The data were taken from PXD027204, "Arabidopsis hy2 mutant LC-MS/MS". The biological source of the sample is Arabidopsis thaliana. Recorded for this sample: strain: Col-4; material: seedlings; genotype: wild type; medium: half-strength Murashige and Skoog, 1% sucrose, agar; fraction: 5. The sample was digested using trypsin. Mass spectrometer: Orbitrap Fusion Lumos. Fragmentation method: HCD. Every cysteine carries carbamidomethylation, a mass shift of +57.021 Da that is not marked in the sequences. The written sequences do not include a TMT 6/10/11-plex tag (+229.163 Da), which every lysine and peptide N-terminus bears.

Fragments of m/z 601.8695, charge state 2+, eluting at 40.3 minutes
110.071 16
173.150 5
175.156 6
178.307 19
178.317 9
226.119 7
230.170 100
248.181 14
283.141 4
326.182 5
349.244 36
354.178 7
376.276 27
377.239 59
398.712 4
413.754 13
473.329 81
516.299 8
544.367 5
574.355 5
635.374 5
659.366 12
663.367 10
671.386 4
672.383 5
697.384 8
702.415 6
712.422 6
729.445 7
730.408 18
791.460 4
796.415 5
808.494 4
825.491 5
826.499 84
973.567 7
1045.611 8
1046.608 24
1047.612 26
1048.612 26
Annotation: int(PQ) (226.119), tag ion (230.170), int(PQG) (283.141), a1 (349.244), int(PQGA) (354.178), y1 (376.276), b1 (377.239), y6++ (413.754), y2 (473.329), y3 (544.367), a3 (574.355), b4 (659.366), a5 (702.415), y5-NH3 (712.422), y5 (729.445), b5 (730.408), y6 (826.499)
Potential peptides:
1) FPQGAPK, high, 98%
Chemical formula: C51[13C]8H93N11[15N]2O13
Error: +1.6 ppm
Protein: Xyloglucan endotransglucosylase/hydrolase protein 24 (XTH24, P24806)
Protein positions: 257-263
Residues the ladder does not order: Q3-G4